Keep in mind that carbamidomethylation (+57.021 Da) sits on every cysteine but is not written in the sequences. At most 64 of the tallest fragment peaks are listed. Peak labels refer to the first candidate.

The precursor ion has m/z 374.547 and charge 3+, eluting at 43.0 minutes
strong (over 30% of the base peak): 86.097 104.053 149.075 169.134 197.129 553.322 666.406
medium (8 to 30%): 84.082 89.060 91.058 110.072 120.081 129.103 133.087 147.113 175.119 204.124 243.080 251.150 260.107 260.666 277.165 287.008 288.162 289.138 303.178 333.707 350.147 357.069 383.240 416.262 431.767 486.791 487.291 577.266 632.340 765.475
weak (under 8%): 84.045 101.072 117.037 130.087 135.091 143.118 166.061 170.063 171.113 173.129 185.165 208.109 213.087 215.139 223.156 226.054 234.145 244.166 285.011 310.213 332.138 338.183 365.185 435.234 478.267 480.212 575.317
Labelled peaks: 175.119 y1+ +R | 303.178 y2+ +Q | 416.262 y3+ +L | 553.322 y4+ +H | 277.165 y4++ | 666.406 y5+ +I | 333.707 y5++ | 765.475 y6+ +V | 383.240 y6++ | 431.767 y7++ +P | 260.107 b2+ +MQ | 243.080 b2-NH3+ | 169.134 internal PV-CO | 197.129 internal PV | 223.156 internal IH-CO | 251.150 internal IH | 310.213 internal PVI | 84.045 immonium Q-NH3 | 86.097 immonium L/I | 101.072 immonium Q | 104.053 immonium M | 110.072 immonium H
First choice: MQPVIHLQR, probability 0.99
Modified residues: none; Chemical formula: C49H84N16O12S; Backbone bonds with an ion: 7 of 8; Protein match: Kinetochore-associated protein NSL1 homolog (NSL1, Q96IY1); Protein positions: 207-215; Species: Homo sapiens

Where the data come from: The sample analysed here came from Homo sapiens. Sample conditions: treatment: SP1 motif DNA; method: label-free; digestion: trypsin and LysC. Proteins were cut into peptides with trypsin. Spectra were acquired by HCD fragmentation.